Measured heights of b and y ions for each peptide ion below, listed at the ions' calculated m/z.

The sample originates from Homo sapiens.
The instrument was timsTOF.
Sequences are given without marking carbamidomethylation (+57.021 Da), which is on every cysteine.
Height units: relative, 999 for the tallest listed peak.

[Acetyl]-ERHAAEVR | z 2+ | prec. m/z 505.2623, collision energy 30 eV
mass=274.187;height=491 [y2+]
mass=403.230;height=497 [y3+]
mass=474.267;height=999 [y4+]
mass=536.258;height=262 [b4+]
mass=607.295;height=120 [b5+]
mass=736.337;height=166 [b6+]
mass=835.406;height=268 [b7+]
mass=838.464;height=126 [y7+]

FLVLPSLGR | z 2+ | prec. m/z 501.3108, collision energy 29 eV
mass=261.160;height=605 [b2+]
mass=360.228;height=672 [b3+]
mass=432.257;height=642 [y4+]
mass=473.312;height=418 [b4+]
mass=529.309;height=987 [y5+]
mass=642.393;height=212 [y6+]
mass=741.462;height=999 [y7+]
mass=854.546;height=291 [y8+]

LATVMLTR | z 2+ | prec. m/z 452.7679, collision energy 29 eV
mass=276.167;height=358 [y2+]
mass=385.245;height=446 [b4+]
mass=389.251;height=346 [y3+]
mass=520.291;height=541 [y4+]
mass=629.369;height=541 [b6+]
mass=720.407;height=235 [y6+]
mass=730.417;height=358 [b7+]
mass=791.444;height=999 [y7+]

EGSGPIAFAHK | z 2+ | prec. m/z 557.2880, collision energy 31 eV
mass=284.172;height=426 [y2+]
mass=355.209;height=658 [y3+]
mass=502.277;height=587 [y4+]
mass=541.262;height=211 [b6+]
mass=573.314;height=999 [y5+]
mass=686.398;height=633 [y6+]
mass=783.451;height=619 [y7+]
mass=830.404;height=376 [b9+]
mass=840.473;height=359 [y8+]
mass=927.505;height=475 [y9+]
mass=967.463;height=183 [b10+]
mass=984.526;height=278 [y10+]

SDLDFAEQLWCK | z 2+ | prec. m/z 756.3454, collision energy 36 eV
mass=203.066;height=420 [b2+]
mass=307.143;height=414 [y2+]
mass=316.150;height=999 [b3+]
mass=431.177;height=434 [b4+]
mass=493.223;height=878 [y3+]
mass=578.246;height=313 [b5+]
mass=606.307;height=360 [y4+]
mass=649.283;height=504 [b6+]
mass=734.365;height=417 [y5+]
mass=778.325;height=659 [b7+]
mass=863.408;height=444 [y6+]
mass=906.384;height=239 [b8+]
mass=934.445;height=619 [y7+]
mass=1019.468;height=124 [b9+]
mass=1081.514;height=98 [y8+]
mass=1196.541;height=293 [y9+]
mass=1205.547;height=165 [b10+]
mass=1309.625;height=209 [y10+]
mass=1365.578;height=155 [b11+]

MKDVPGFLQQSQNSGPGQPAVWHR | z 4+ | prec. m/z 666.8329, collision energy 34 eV
mass=312.178;height=546 [y2+]
mass=375.170;height=217 [b3+]
mass=383.211;height=774 [y6++]
mass=444.736;height=140 [b8++]
mass=447.241;height=309 [y7++]
mass=474.238;height=165 [b4+]
mass=498.257;height=453 [y3+]
mass=524.278;height=538 [y9++]
mass=552.789;height=478 [y10++]
mass=571.291;height=297 [b5+]
mass=572.795;height=630 [b10++]
mass=596.305;height=534 [y11++]
mass=597.326;height=197 [y4+]
mass=616.311;height=353 [b11++]
mass=628.312;height=225 [b6+]
mass=653.326;height=329 [y12++]
mass=668.363;height=289 [y5+]
mass=760.871;height=321 [y14++]
mass=765.415;height=999 [y6+]
mass=775.381;height=245 [b7+]
mass=824.901;height=285 [y15++]
mass=888.465;height=473 [b8+]
mass=893.474;height=265 [y7+]
mass=945.472;height=514 [y17++]
mass=950.455;height=273 [b18++]
mass=950.495;height=213 [y8+]
mass=1016.523;height=381 [b9+]
mass=1047.517;height=618 [y19++]
mass=1047.548;height=337 [y9+]
mass=1104.570;height=277 [y10+]
mass=1231.614;height=132 [b11+]
mass=1359.673;height=185 [b12+]

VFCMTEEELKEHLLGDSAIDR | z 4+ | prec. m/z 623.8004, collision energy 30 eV
mass=247.144;height=279 [b2+]
mass=403.230;height=373 [y3+]
mass=407.175;height=200 [b3+]
mass=474.267;height=273 [y4+]
mass=480.261;height=526 [y9++]
mass=548.791;height=547 [y10++]
mass=561.299;height=273 [y5+]
mass=613.312;height=725 [y11++]
mass=676.326;height=163 [y6+]
mass=677.360;height=820 [y12++]
mass=733.348;height=473 [y7+]
mass=733.902;height=583 [y13++]
mass=767.339;height=626 [b12++]
mass=823.881;height=237 [b13++]
mass=846.432;height=284 [y8+]
mass=862.944;height=484 [y15++]
mass=927.466;height=484 [y16++]
mass=959.516;height=489 [y9+]
mass=977.989;height=999 [y17++]
mass=1043.510;height=415 [y18++]
mass=1045.482;height=384 [b18++]
mass=1096.575;height=300 [y10+]

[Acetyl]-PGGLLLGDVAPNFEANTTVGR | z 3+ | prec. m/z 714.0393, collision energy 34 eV
mass=432.257;height=347 [y4+]
mass=497.751;height=447 [y9++]
mass=533.304;height=259 [y5+]
mass=603.299;height=999 [y11++]
mass=647.347;height=272 [y6+]
mass=688.352;height=226 [y13++]
mass=718.384;height=242 [y7+]
mass=830.918;height=401 [y16++]
mass=847.427;height=184 [y8+]
mass=887.460;height=192 [y17++]
mass=994.495;height=134 [y9+]
mass=1108.538;height=268 [y10+]
mass=1205.591;height=297 [y11+]
mass=1276.628;height=410 [y12+]

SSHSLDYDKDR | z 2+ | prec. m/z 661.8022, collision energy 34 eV
mass=312.130;height=806 [b3+]
mass=399.162;height=614 [b4+]
mass=418.241;height=522 [y3+]
mass=512.246;height=706 [b5+]
mass=533.268;height=715 [y4+]
mass=627.273;height=999 [b6+]
mass=696.331;height=962 [y5+]
mass=790.337;height=321 [b7+]
mass=811.358;height=724 [y6+]
mass=905.364;height=550 [b8+]
mass=924.442;height=669 [y7+]
mass=1011.474;height=394 [y8+]
mass=1148.485;height=467 [b10+]